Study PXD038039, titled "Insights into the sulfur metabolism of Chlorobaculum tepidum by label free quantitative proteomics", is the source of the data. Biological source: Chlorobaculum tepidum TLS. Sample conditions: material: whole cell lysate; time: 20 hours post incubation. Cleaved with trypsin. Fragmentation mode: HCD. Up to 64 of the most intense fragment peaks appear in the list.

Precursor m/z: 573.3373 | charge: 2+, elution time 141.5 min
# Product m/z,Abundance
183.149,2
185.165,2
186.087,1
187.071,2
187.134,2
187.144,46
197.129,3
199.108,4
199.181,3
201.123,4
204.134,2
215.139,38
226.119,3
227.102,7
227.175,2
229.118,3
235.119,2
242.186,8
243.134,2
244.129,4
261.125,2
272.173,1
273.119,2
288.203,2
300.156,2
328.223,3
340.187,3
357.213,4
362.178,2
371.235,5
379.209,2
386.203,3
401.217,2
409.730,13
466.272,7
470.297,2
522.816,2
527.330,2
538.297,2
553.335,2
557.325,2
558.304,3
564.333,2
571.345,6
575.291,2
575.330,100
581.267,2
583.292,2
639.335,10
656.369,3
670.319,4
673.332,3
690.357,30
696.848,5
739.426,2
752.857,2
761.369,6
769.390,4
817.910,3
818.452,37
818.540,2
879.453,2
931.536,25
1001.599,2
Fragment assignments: 379.21: y3 +GFR, 575.33: y5 +PV, 690.36: y6 +D, 818.45: y7 +K, 409.73: y7 2+, 931.54: y8 +I, 466.27: y8 2+, 522.82: y9 2+ +L, 215.14: b2 +TL, 328.22: b3 +I, 571.35: b5 +KD, 558.30: y5-NH3, 673.33: y6-NH3, 401.22: y7-NH3 2+, 197.13: b2-H2O, 553.34: b5-H2O, 187.14: a2, 564.33: precursor-H2O 2+, 199.18: int(LI-CO), 227.18: int(LI), 242.19: int(IK), 244.13: int(KD), 357.21: int(IKD), 470.30: int(LIKD)
Matches:
1) TLIKDPVGFR (99%)
Calculated mass: 1144.6604 Da | Precursor error: -0.3 ppm | Intensity explained: 75% | Backbone bonds with an ion: 6 of 9 | From protein: Adenine phosphoribosyltransferase (apt, Q8KFM9) | Location: 25-34 | Specificity: one end was not made by the enzyme